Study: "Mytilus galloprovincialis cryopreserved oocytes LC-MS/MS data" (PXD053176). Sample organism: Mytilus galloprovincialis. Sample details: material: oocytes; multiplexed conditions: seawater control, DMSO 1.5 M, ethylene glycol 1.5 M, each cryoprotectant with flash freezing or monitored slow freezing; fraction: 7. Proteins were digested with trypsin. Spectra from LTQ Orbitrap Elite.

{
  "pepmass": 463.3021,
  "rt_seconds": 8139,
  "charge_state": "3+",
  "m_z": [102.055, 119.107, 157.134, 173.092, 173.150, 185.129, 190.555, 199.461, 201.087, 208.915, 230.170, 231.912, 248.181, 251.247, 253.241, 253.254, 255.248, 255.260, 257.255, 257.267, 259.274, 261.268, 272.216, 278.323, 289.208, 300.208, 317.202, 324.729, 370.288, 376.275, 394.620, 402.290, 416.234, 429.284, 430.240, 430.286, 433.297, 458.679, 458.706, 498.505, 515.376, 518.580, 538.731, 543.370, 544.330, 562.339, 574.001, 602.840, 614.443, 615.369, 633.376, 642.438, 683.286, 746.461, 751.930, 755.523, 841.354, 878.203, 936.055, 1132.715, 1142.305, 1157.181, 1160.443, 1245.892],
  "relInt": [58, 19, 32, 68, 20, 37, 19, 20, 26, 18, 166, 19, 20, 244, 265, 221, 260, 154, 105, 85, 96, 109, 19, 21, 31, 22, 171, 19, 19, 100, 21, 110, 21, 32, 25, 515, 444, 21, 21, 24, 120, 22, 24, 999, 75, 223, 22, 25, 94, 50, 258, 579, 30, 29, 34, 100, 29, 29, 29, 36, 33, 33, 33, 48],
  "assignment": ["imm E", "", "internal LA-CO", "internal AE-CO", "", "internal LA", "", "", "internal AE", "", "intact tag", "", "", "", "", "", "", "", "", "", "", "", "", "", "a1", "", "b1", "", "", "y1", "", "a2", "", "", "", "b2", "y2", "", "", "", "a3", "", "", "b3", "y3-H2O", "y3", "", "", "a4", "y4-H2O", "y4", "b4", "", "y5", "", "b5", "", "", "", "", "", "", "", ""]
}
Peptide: [+229.1629]-SLLVLAEGK[+229.1629] - 99%
Chemical formula: C58[13C]8H116N12[15N]2O17; Monoisotopic mass: 1386.8852 Da; Matched intensity: 64%; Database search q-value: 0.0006; Protein match: VWFD domain-containing protein (MGAL_10B075027, A0A8B6DL53); Protein positions: 1093-1101; Species: Mytilus galloprovincialis; Order not shown by the fragments: none